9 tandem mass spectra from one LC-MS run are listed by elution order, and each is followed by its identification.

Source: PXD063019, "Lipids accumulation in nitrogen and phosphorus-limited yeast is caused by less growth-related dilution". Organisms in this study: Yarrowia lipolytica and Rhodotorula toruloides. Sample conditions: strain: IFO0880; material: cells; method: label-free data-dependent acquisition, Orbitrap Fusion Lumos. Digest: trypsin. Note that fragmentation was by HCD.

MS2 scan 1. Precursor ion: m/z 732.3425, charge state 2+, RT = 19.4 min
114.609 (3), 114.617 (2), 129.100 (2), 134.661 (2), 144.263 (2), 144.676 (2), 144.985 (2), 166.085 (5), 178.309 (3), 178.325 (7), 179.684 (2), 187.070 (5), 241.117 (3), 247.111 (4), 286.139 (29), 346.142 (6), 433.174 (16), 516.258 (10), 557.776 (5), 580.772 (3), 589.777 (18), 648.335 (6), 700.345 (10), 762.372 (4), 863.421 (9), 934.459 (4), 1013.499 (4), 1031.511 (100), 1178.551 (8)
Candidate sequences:
1. DAVM[Oxidation]PATNGAGSSAAK, highly likely, 90%
Explained peaks: 1031.51 (y12) | 286.14 (b3) | 589.78 (y13²⁺) | 433.17 (b4) | 700.35 (precursor-CH4SO²⁺) | 516.26 (y12²⁺) | 863.42 (y10) | 1178.55 (y13) | 648.34 (y8) | 557.78 (y13-CH4SO²⁺) | 187.07 (b2) | 247.11 (internal VM[Oxidation]) | 762.37 (y9) | 934.46 (y11) | 1013.50 (y12-H2O) | 580.77 (y13-H2O²⁺)

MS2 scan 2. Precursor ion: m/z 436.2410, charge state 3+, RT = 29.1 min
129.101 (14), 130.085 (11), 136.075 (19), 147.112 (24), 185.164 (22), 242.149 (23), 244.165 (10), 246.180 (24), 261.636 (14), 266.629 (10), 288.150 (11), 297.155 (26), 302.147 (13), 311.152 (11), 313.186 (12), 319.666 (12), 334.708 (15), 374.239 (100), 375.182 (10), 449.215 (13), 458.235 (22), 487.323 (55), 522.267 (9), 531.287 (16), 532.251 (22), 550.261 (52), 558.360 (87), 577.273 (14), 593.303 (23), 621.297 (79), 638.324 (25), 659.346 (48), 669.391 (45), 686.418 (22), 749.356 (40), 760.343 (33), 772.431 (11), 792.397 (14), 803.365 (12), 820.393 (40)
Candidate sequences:
1. YRETAQALGAVK, almost certain, 99%
Explained peaks: 374.24 (y4) | 558.36 (y6) | 621.30 (b5) | 487.32 (y5) | 550.26 (b4) | 669.39 (y7-NH3) | 820.39 (b7) | 749.36 (b6) | 147.11 (y1) | 246.18 (y2) | 593.30 (a5) | 242.15 (internal ALG) | 686.42 (y7) | 458.24 (b8-H2O²⁺) | 532.25 (b4-H2O) | 136.08 (imm. Y) | 129.10 (y1-H2O) | 792.40 (a7) | 449.22 (b3) | 302.15 (b5-H2O²⁺) | 313.19 (internal QAL) | 803.37 (b7-NH3) | 311.15 (b5²⁺) | 130.09 (y1-NH3) | 375.18 (b6²⁺) | 266.63 (b4-H2O²⁺) | 244.17 (y5²⁺) | 522.27 (b10-H2O²⁺)

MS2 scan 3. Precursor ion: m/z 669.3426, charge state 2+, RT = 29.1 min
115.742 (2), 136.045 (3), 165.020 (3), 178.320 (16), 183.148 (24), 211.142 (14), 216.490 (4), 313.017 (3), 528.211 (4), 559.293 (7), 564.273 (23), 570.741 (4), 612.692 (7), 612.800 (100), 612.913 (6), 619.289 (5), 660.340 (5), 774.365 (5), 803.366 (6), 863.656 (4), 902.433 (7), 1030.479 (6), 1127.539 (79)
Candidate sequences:
1. LPPGAVEDGAAGQR, highly likely, 90%
Explained peaks: 612.80 (y13²⁺) | 1127.54 (y12) | 183.15 (a2) | 564.27 (y12²⁺) | 211.14 (b2) | 559.29 (y6) | 902.43 (y9) | 803.37 (y8) | 1030.48 (y11) | 660.34 (precursor-H2O²⁺)

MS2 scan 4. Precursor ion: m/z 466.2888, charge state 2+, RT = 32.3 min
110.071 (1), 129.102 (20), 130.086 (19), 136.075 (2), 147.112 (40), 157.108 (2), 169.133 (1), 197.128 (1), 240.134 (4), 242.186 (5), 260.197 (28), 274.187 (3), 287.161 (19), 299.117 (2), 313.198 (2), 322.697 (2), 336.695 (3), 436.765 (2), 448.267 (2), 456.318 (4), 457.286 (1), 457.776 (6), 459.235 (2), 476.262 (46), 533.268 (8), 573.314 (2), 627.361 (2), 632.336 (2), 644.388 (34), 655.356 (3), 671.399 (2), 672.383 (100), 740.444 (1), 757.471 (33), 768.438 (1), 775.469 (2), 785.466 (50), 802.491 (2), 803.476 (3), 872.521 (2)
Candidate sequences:
1. RGVYPVIK, almost certain, 99%
Explained peaks: 672.38 (b6) | 785.47 (b7) | 476.26 (b4) | 147.11 (y1) | 644.39 (a6) | 757.47 (a7) | 260.20 (y2) | 129.10 (y1-H2O) | 130.09 (y1-NH3) | 287.16 (b5²⁺) | 457.78 (precursor-NH3²⁺) | 242.19 (y2-H2O) | 456.32 (y4) | 336.70 (b6²⁺) | 655.36 (b6-NH3) | 775.47 (y7) | 448.27 (a4) | 573.31 (b5) | 313.20 (b3) | 136.08 (imm. Y) | 459.24 (b4-NH3) | 197.13 (internal PV) | 457.29 (precursor-H2O²⁺) | 768.44 (b7-NH3) | 169.13 (internal PV-CO)

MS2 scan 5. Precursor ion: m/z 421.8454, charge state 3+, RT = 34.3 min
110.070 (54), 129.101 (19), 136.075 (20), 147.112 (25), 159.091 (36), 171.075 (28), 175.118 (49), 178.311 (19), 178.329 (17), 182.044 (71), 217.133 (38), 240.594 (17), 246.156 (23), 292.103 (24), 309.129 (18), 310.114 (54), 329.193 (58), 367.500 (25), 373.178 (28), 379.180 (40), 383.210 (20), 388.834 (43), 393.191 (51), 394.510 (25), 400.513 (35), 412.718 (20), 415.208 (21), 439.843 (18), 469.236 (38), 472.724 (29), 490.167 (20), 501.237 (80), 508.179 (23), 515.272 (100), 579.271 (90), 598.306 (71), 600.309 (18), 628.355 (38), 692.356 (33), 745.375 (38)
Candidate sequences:
1. DM[Oxidation]GDHLWM[Oxidation]AR, almost certain, 99%
Explained peaks: 515.27 (y4-CH4SO) | 579.27 (y4) | 501.24 (y8²⁺) | 329.19 (y3-CH4SO) | 310.11 (internal GDH) | 110.07 (imm. H) | 393.19 (y3) | 175.12 (y1) | 628.36 (y5-CH4SO) | 469.24 (y8-CH4SO²⁺) | 159.09 (imm. W) | 400.51 (precursor-CH4SO³⁺) | 692.36 (y5) | 472.72 (y7²⁺) | 508.18 (b5-CH4SO) | 246.16 (y2) | 415.21 (y6²⁺) | 383.21 (y6-CH4SO²⁺)

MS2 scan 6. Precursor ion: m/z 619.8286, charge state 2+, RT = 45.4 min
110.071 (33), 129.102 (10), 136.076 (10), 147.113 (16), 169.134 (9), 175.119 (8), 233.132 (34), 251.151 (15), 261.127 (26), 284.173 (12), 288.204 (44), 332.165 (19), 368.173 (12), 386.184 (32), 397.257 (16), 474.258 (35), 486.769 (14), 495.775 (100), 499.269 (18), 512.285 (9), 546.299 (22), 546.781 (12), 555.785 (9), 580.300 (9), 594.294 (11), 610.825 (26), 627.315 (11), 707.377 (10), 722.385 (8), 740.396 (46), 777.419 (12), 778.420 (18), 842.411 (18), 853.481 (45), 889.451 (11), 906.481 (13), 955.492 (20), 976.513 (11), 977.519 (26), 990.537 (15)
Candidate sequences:
1. FTHLLDDLHK, almost certain, 99%
Explained peaks: 495.78 (y8²⁺) | 740.40 (y6) | 853.48 (y7) | 110.07 (imm. H) | 386.18 (b3) | 610.83 (precursor-H2O²⁺) | 546.30 (y9²⁺) | 955.49 (b8) | 842.41 (b7) | 499.27 (b4) | 397.26 (y3) | 147.11 (y1) | 990.54 (y8) | 251.15 (internal HL) | 486.77 (y8-H2O²⁺) | 284.17 (y2) | 368.17 (b3-H2O) | 546.78 (b9²⁺) | 627.32 (y5) | 129.10 (y1-H2O) | 512.29 (y4) | 722.39 (y6-H2O)
Likely interfering peptide: M[Oxidation]LAQGFVPTEK (2+, m/z 618.82): 261.13 (b2) | 332.17 (b3) | 474.26 (y4) | 777.42 (y7) | 976.51 (y9)

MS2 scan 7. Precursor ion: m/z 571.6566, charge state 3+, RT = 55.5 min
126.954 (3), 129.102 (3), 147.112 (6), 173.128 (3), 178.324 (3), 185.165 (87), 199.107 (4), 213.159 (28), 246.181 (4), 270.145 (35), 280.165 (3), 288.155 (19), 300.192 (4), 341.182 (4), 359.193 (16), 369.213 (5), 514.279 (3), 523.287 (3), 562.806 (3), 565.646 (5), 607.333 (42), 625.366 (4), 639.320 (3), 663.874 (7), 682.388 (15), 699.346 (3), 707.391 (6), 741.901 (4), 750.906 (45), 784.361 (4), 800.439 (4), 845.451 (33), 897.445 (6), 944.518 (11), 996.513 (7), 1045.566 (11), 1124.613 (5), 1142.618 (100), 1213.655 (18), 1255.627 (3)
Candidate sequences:
1. LVSSIAPTVYGHEIVK, almost certain, 99%
Explained peaks: 1142.62 (y10) | 185.17 (a2) | 750.91 (y14²⁺) | 607.33 (y11²⁺) | 270.15 (internal APT) | 845.45 (y7) | 213.16 (b2) | 288.16 (internal SSI) | 1213.66 (y11) | 359.19 (internal SSIA) | 682.39 (y6) | 1045.57 (y9) | 944.52 (y8) | 663.87 (y12²⁺) | 147.11 (y1) | 707.39 (y13²⁺) | 369.21 (b4-H2O) | 1124.61 (y10-H2O) | 741.90 (y14-H2O²⁺) | 199.11 (internal PT) | 246.18 (y2) | 800.44 (y15²⁺) | 300.19 (b3) | 625.37 (y5) | 514.28 (y9-H2O²⁺) | 562.81 (y10-H2O²⁺) | 523.29 (y9²⁺) | 129.10 (y1-H2O)

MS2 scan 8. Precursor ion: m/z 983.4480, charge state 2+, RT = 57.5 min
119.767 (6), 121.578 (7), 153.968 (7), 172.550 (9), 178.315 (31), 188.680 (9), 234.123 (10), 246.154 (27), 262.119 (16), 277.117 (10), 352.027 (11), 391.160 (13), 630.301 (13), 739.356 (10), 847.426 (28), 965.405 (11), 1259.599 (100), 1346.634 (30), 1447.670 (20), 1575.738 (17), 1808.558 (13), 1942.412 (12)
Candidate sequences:
1. NFEGATSPWEGTGTGIDAR, highly likely, 90%
Explained peaks: 1259.60 (y12) | 1346.63 (y13) | 847.43 (y9) | 246.15 (y2) | 1447.67 (y14) | 1575.74 (y16) | 262.12 (b2) | 391.16 (b3) | 630.30 (y12²⁺) | 234.12 (a2) | 277.12 (internal FE)

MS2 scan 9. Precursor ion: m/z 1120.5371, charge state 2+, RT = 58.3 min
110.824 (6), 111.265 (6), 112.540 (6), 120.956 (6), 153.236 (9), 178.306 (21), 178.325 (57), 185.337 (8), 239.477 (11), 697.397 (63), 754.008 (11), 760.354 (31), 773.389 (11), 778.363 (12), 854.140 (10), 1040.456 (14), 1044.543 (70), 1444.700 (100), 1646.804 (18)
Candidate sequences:
1. SYTLETTPSTDPSYPPSALGR, highly likely, 90%
Explained peaks: 1444.70 (y14) | 1044.54 (y10) | 697.40 (y7) | 1646.80 (y16) | 778.36 (b7-H2O)